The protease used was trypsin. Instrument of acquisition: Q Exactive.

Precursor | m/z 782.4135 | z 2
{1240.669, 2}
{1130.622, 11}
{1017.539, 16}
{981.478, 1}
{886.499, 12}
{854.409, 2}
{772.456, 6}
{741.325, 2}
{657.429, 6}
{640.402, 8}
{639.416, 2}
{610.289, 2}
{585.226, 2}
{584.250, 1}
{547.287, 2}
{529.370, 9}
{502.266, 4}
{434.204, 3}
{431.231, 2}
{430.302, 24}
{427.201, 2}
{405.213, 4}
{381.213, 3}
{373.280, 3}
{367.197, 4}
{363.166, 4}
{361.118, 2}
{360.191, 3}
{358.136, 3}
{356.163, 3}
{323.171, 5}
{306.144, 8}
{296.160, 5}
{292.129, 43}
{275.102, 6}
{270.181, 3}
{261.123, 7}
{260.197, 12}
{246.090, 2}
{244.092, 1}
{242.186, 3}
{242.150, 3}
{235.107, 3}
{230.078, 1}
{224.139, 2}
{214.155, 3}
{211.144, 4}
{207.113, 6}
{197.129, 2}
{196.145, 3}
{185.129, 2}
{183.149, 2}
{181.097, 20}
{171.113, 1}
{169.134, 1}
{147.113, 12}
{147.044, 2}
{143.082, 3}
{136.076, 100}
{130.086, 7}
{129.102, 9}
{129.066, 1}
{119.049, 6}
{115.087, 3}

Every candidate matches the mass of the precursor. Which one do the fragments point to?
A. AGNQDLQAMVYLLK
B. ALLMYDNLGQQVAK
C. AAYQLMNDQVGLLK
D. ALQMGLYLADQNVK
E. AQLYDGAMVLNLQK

C, peptide AAYQLMNDQVGLLK.

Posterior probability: 99%
Matched peaks: 147.11 -> y1, 260.20 -> y2, 373.28 -> y3, 430.30 -> y4, 529.37 -> y5, 657.43 -> y6, 772.46 -> y7, 886.50 -> y8, 1017.54 -> y9, 1130.62 -> y10, 143.08 -> b2, 306.14 -> b3, 434.20 -> b4, 547.29 -> b5, 129.10 -> y1-H2O, 130.09 -> y1-NH3, 242.19 -> y2-H2O, 640.40 -> y6-NH3, 1240.67 -> y11-H2O, 115.09 -> a2, 171.11 -> internal-GL, 207.11 -> internal-AY-CO, 214.16 -> internal-QL-CO, 230.08 -> internal-ND, 235.11 -> internal-AY, 242.15 -> internal-QL, 244.09 -> internal-DQ, 246.09 -> internal-MN, 270.18 -> internal-VGL, 292.13 -> internal-YQ, 358.14 -> internal-NDQ, 361.12 -> internal-MND, 363.17 -> internal-AYQ, 405.21 -> internal-YQL, 136.08 -> imm. Y